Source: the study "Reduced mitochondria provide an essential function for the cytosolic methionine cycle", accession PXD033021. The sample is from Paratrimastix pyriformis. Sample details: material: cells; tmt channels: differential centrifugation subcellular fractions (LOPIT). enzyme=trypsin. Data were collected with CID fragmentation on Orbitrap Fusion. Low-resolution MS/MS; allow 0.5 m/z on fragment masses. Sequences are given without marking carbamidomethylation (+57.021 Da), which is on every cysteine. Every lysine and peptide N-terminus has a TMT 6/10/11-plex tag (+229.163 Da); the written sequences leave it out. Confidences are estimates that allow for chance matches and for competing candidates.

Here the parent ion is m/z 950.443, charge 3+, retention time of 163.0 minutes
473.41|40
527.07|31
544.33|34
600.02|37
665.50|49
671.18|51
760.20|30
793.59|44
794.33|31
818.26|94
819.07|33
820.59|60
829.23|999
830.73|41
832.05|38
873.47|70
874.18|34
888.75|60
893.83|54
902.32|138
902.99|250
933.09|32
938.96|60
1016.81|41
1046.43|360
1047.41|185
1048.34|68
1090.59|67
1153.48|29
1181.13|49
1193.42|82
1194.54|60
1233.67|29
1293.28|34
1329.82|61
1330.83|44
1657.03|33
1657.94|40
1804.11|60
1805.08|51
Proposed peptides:
1. SQVDTLNTQIQQAFPMFGSCTSC (90%)
Bonds covered: 9 of 22
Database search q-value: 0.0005
Observed mass: 2848.307 Da
Peptide ends: one end was not made by the enzyme
Order taken from the database: S1-V3, D4-L6, N7-I10, P15-M16, G18-S19, C20-C23
Peak annotations:
473.41|40 "n/a"
527.07|31 "y4"
544.33|34 "b3"
600.02|37 "n/a"
665.50|49 "n/a"
671.18|51 "y6"
760.20|30 "n/a"
793.59|44 "b12^2"
794.33|31 "n/a"
818.26|94 "y7"
819.07|33 "y7+i"
820.59|60 "n/a"
829.23|999 "b13^2"
830.73|41 "n/a"
832.05|38 "n/a"
873.47|70 "b6"
874.18|34 "n/a"
888.75|60 "n/a"
893.83|54 "n/a"
902.32|138 "b14^2"
902.99|250 "n/a"
933.09|32 "n/a"
938.96|60 "n/a"
1016.81|41 "n/a"
1046.43|360 "y9"
1047.41|185 "y9+i"
1048.34|68 "n/a"
1090.59|67 "n/a"
1153.48|29 "n/a"
1181.13|49 "n/a"
1193.42|82 "y10"
1194.54|60 "y10+i"
1233.67|29 "n/a"
1293.28|34 "n/a"
1329.82|61 "b10"
1330.83|44 "b10+i"
1657.03|33 "n/a"
1657.94|40 "n/a"
1804.11|60 "n/a"
1805.08|51 "n/a"